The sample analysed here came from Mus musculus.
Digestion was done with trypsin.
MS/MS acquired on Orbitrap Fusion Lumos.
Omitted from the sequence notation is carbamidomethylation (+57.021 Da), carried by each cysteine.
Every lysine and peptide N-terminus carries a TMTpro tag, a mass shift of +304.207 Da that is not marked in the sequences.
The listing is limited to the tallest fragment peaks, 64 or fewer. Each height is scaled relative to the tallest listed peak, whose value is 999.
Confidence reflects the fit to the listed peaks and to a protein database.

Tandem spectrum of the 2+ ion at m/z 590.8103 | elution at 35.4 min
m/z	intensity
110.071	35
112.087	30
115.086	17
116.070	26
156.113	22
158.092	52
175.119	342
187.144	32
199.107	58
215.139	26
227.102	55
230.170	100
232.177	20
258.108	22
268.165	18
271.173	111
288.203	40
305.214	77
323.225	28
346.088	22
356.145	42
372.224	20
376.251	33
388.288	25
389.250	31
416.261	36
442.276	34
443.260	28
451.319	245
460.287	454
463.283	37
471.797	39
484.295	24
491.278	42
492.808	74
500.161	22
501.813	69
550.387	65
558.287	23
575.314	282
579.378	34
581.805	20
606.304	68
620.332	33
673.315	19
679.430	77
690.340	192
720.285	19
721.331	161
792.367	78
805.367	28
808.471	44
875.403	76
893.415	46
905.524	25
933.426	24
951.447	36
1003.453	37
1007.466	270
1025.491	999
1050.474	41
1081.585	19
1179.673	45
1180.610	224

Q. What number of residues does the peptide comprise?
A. 8 residues in total.

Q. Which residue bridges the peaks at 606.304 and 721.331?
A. Between the peaks lies a gap of 115.027, matching asparagine (N) with deamidation, for which the residue mass is 115.027.

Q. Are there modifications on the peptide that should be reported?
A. Yes. What should be reported: deamidation on N4.

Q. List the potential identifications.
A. ADDN[+0.9840]ATIR (confidence 0.99)

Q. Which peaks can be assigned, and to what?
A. R-NH3 immonium (112.087) | y1-NH3 (158.092) | y1 (175.119) | TI-CO internal (187.144) | TI internal (215.139) | y2-NH3 (271.173) | y2 (288.203) | tag ion (305.214) | DDN[+0.9840] internal (346.088) | y3-NH3 (372.224) | b1 (376.251) | y3 (389.250) | y4-H2O (442.276) | y4-NH3 (443.260) | y4 (460.287) | a2 (463.283) | b2 (491.278) | y5-NH3 (558.287) | y5 (575.314) | parent-H2O++ (581.805) | b3 (606.304) | y6-NH3 (673.315) | y6 (690.340) | b4 (721.331) | b5 (792.367) | y7 (805.367) | b6-H2O (875.403) | b6 (893.415) | parent (1180.610)

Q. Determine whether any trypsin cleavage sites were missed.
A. None were missed.

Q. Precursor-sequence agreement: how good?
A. Theoretical m/z = 590.8101, thus error = +0.4 ppm.